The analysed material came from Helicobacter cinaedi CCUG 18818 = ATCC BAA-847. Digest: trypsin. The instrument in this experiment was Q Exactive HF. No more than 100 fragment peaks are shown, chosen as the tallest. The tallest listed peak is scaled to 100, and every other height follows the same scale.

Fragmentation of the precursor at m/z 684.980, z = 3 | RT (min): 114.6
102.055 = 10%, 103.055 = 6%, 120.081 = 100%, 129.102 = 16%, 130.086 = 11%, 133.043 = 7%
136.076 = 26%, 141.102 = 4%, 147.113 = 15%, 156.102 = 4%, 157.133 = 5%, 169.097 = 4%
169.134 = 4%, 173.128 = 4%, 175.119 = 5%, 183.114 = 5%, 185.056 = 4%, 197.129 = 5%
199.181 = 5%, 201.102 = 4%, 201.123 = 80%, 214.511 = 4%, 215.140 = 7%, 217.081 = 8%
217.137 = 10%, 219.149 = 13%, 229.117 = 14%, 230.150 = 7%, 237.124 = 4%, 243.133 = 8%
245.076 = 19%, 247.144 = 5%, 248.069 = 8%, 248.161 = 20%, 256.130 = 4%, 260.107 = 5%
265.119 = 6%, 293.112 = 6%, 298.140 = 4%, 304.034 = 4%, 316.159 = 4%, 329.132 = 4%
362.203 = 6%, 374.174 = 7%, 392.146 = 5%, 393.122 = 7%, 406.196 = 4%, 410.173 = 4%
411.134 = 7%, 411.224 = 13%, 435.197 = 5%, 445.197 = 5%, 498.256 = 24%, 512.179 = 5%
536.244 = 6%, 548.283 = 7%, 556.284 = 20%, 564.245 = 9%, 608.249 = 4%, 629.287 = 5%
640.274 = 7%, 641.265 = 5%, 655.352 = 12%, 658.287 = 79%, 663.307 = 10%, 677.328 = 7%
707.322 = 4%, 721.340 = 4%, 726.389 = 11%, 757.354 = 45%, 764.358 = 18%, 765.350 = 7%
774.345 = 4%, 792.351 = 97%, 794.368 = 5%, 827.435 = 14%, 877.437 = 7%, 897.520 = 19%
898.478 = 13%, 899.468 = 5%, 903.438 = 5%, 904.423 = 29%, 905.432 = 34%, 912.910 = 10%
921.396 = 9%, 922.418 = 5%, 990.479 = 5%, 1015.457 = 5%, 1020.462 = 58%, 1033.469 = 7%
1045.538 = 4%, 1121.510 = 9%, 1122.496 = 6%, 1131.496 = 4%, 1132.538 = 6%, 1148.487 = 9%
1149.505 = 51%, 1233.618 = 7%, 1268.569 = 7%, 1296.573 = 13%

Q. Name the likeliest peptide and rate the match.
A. DIYRDEIDEFVC(cam)SYTK
Posterior probability: 99%
Alternative assignments: none close

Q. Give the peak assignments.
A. 120.08 -> imm. F, 792.35 -> b6, 201.12 -> a2, 658.29 -> y5, 1020.46 -> b8, 1149.51 -> b9, 757.35 -> y6, 905.43 -> b7, 904.42 -> y7, 136.08 -> imm. Y, 498.26 -> y4, 248.16 -> y2, 245.08 -> int. DE, 764.36 -> a6, 129.10 -> y1-H2O, 147.11 -> y1, 229.12 -> b2, 219.15 -> int. FV-CO, 1296.57 -> b10, 411.22 -> y3, 130.09 -> y1-NH3, 912.91 -> y14++, 102.06 -> imm. E, 663.31 -> b5, 1121.51 -> a9, 1148.49 -> y9, 217.08 -> int. DE-CO, 243.13 -> int. EI, 248.07 -> int. C(cam)S, 374.17 -> b3-H2O, 1033.47 -> y8, 393.12 -> int. C(cam)SY-H2O, 230.15 -> y2-H2O, 133.04 -> imm. C(cam), 215.14 -> int. EI-CO, 548.28 -> b4, 640.27 -> y5-H2O, 877.44 -> a7, 411.13 -> int. C(cam)SY, 265.12 -> int. YT, 392.15 -> int. DEF, 512.18 -> int. C(cam)SYT, 247.14 -> int. FV, 1015.46 -> y8-H2O, 260.11 -> int. VC(cam), 641.27 -> y5-NH3, 435.20 -> int. YRD, 774.35 -> b6-H2O, 1131.50 -> b9-H2O, 237.12 -> int. YT-CO

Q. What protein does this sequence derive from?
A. ATP-dependent dethiobiotin synthetase BioD (bioD, A0AAI8QI68), residues 160 to 175.